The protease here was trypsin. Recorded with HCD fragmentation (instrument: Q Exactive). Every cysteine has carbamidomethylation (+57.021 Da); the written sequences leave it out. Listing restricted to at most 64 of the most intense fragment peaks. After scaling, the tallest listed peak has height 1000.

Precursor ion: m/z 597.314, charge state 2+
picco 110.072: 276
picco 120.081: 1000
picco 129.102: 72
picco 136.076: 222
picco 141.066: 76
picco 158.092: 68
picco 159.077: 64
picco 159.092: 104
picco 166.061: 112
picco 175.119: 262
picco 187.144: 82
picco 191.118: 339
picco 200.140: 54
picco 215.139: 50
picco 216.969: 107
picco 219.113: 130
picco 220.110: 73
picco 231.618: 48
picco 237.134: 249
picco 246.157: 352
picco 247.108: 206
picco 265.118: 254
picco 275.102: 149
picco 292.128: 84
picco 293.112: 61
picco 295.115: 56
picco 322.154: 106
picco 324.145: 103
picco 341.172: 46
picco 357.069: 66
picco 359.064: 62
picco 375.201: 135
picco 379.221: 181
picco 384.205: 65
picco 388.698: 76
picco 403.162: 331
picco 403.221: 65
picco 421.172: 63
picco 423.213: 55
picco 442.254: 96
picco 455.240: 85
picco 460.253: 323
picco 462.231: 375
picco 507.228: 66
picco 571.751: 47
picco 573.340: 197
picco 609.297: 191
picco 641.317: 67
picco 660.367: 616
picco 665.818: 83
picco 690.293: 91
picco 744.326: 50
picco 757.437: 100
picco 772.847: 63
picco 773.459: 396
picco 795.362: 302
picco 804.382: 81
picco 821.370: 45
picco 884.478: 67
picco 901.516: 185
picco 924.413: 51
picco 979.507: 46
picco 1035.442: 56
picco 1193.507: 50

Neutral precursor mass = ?
By the relation M = (m/z − 1.00728) × 2, M is 1192.613 Da.

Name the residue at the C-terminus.
It is arginine (R).

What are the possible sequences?
1) EYQLSIGVER (confident, 99%)

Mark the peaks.
660.367  y6
773.459  y7
403.162  b3-H2O
460.253  y4
175.119  y1
265.118  a2
136.076  immonium Y
573.340  y5
901.516  y8
275.102  b2-H2O
442.254  y8-H2O++
158.092  y1-NH3
884.478  y8-NH3
421.172  b3
293.112  b2

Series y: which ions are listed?
y1, y4, y5, y6, y7 and y8.

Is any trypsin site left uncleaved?
The peptide contains none.